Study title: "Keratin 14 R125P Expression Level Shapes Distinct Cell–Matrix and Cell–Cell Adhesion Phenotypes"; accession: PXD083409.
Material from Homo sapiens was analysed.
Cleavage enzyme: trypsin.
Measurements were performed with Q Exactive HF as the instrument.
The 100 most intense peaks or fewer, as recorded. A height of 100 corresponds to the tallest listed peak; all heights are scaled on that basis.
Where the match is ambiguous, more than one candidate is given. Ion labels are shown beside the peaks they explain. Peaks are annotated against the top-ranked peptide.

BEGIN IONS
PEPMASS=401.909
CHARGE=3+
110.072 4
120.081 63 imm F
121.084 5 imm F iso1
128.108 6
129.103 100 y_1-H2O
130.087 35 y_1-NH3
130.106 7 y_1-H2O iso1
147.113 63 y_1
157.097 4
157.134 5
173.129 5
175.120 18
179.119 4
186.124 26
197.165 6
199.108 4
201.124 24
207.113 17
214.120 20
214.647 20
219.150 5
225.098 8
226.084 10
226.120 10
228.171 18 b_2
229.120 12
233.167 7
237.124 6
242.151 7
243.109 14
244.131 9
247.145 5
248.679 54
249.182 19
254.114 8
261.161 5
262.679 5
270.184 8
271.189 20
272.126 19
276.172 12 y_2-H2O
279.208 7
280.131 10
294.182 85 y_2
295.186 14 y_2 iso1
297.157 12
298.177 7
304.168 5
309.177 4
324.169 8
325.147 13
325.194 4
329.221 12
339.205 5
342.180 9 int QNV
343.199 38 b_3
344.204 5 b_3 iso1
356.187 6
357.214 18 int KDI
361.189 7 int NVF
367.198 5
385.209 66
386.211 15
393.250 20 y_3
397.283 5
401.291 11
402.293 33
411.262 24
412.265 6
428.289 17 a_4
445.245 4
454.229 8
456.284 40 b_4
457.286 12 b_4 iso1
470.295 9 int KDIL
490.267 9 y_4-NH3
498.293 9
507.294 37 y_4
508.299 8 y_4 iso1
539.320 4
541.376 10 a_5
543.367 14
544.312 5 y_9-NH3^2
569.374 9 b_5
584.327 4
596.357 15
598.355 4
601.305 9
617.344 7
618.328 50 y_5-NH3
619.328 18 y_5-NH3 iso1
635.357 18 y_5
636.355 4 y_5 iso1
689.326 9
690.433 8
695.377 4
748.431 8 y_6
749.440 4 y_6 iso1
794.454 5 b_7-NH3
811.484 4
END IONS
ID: VKDILQNVFK (prob. 0.99)
Modifications: none; Molecular formula: C56H94N14O15; Theoretical neutral mass: 1202.7023 Da; Explained intensity: 50%; Bonds covered: 8 of 9; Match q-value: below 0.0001; Precursor neutral mass: 1202.705 Da; Order not shown by the fragments: V1-K2